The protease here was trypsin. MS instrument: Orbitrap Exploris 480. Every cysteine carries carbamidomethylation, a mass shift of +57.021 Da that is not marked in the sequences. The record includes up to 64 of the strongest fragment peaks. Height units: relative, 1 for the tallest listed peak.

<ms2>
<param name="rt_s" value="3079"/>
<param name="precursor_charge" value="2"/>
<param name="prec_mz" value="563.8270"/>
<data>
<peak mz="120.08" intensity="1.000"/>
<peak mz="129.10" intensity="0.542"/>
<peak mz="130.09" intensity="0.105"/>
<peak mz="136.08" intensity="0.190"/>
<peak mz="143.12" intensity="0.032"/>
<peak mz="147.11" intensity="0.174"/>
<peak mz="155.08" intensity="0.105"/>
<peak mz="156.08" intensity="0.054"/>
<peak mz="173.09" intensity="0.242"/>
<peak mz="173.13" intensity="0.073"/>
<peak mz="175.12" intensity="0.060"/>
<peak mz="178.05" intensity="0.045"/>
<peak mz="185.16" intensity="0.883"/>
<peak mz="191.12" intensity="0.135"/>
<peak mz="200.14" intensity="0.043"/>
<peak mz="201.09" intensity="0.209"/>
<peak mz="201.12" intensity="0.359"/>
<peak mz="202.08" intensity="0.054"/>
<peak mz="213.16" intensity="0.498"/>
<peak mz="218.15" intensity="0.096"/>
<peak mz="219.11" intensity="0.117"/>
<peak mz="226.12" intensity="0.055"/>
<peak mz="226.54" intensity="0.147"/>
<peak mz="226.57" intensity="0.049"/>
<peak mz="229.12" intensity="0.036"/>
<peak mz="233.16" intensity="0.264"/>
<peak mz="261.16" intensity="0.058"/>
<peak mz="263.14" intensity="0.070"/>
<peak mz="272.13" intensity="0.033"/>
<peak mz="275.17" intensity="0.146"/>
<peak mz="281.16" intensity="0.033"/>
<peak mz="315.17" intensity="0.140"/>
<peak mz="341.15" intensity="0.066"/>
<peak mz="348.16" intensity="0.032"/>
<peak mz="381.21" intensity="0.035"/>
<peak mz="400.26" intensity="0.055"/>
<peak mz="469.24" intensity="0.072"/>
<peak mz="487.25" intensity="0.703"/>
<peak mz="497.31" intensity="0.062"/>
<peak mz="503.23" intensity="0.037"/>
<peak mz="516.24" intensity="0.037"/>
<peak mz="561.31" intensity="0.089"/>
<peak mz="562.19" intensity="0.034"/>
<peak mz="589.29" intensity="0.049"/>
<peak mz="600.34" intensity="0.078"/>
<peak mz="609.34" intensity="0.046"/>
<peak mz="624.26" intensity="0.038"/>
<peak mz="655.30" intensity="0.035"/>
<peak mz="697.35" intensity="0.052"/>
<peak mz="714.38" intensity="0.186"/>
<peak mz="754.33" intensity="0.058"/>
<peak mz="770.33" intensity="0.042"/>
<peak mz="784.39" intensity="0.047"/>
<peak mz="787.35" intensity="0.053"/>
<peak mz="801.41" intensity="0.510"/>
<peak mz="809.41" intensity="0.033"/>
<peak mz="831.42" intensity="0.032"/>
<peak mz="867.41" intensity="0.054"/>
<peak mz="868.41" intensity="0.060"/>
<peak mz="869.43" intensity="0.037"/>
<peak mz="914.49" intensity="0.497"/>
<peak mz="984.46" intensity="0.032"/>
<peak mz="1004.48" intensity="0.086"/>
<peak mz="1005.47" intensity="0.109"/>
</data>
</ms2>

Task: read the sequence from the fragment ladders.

The 2+ precursor at m/z 563.8270 corresponds to a neutral mass of 1125.639 Da.

y ions, from the C-terminus, starting at water plus a proton (19.018):
y1 147.11: +128.09 = K
y2 218.15: +71.04 = A
y3 275.17: +57.02 = G
y5 487.25: +212.08 = perhaps D + P (order unknown)
y6 600.34: +113.09 = L/I
y7 714.38: +114.04 = N
y8 801.41: +87.03 = S
y9 914.49: +113.08 = L/I
What is left from the last y ion to MH+: 212.16 = perhaps L/I + V (order unknown)

That gives <gap 212.16>LSNL<gap 212.08>GAK; these steps do not settle the rest. Mass does not tell L from I, so L stands for either.

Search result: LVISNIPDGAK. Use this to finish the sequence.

The gap of 212.16 is LV, calculated 212.152.
The gap of 212.08 is PD, calculated 212.080.
Whole peptide: calculated 1125.639 Da, measured 1125.639.

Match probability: 99%
Peaks accounted for:
m/z 185.16: a2
m/z 487.25: y5
m/z 129.10: y1-H2O
m/z 801.41: y8
m/z 213.16: b2
m/z 914.49: y9
m/z 201.12: y2-NH3
m/z 714.38: y7
m/z 147.11: y1
m/z 275.17: y3
m/z 315.17: ISN internal
m/z 130.09: y1-NH3
m/z 218.15: y2
m/z 600.34: y6
m/z 469.24: y5-H2O
m/z 341.15: PDGA internal
m/z 697.35: y7-NH3
m/z 200.14: y2-H2O